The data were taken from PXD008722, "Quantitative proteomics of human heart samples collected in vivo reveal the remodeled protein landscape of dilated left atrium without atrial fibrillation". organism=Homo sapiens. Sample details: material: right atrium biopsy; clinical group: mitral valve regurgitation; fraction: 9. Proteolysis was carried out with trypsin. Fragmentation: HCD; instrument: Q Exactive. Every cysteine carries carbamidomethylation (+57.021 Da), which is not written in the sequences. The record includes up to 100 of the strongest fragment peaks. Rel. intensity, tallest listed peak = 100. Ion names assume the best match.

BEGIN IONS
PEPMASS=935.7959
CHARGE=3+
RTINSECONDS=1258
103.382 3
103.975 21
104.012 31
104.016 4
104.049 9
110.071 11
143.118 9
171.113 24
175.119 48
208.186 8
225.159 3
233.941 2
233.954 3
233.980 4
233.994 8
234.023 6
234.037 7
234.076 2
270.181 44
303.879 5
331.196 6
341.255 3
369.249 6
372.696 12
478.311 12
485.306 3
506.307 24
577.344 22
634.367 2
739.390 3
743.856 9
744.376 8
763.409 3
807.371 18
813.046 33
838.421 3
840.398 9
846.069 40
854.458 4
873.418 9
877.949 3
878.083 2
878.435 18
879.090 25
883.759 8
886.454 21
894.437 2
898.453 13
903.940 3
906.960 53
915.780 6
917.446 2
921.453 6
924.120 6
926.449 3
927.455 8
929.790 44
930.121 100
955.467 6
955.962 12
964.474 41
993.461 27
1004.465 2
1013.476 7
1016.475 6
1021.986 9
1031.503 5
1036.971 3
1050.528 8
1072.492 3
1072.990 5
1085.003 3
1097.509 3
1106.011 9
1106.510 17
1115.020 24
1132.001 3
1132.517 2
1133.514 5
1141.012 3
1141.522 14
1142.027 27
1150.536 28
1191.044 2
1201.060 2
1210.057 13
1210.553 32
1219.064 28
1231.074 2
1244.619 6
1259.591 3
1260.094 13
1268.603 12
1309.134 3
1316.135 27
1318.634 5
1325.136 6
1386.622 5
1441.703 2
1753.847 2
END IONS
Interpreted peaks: 175.119 y1, 372.696 y7++, 873.418 y8, 743.856 y15++, 906.960 y18++, 964.474 y19++, 1021.986 y20++, 1115.020 y22++, 1150.536 y23++, 1219.064 y24++, 1268.603 y25++, 846.069 y25+++, 879.090 y26+++, 171.113 b2, 270.181 b3, 369.249 b4, 506.307 b5, 577.344 b6, 634.367 b7, 763.409 b8, 878.435 b9, 993.461 b10, 917.446 b19++, 1031.503 b21++, 1316.135 b27++, 955.467 y9-NH3, 898.453 y18-NH3++, 955.962 y19-NH3++, 1013.476 y20-NH3++, 1106.011 y22-H2O++, 1106.510 y22-NH3++, 1141.522 y23-H2O++, 1142.027 y23-NH3++, 1210.057 y24-H2O++, 1210.553 y24-NH3++, 1259.591 y25-H2O++, 1260.094 y25-NH3++, 1309.134 y26-H2O++, 1201.060 b25-NH3++, 143.118 a2, 341.255 a4, 478.311 a5, 929.790 precursor-H2O+++, 930.121 precursor-NH3+++, 110.071 Imm-H
Best hit: AVVVHAGEDDLGRGGNQASVENGNAGRR (99%)
Formula: C112H185N43O42; Calculated mass: 2804.3662 Da; Matched intensity: 72%; Bond coverage: 14 of 27; Residues the ladder does not order: A1-V2, L11-R13, G14-S19, N22-R27